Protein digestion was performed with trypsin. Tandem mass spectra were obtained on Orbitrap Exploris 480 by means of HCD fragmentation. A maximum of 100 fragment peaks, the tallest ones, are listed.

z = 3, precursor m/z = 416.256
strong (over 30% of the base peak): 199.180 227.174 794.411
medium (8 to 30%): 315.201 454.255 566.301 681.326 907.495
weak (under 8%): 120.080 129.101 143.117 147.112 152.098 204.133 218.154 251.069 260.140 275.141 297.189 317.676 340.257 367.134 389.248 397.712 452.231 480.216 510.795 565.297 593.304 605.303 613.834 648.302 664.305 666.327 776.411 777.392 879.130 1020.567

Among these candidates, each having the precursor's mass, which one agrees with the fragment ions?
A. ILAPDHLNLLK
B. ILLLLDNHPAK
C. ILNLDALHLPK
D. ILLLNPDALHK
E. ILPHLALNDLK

B, namely ILLLLDNHPAK. b and y ions matched to peaks: 4 for A, 12 for B, 4 for C, 9 for D and 4 for E.

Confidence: almost certain, 99%
Fragment annotation: 129.10 y1-H2O, 147.11 y1, 199.18 a2, 227.17 b2, 275.14 y5-NH3++, 297.19 y3-H2O, 315.20 y3, 340.26 b3, 367.13 int(DNH), 397.71 y7++, 454.26 y8++, 480.22 int(LDNH), 510.80 y9++, 566.30 y5, 664.31 y6-NH3, 681.33 y6, 777.39 y7-NH3, 794.41 y7, 907.50 y8, 1020.57 y9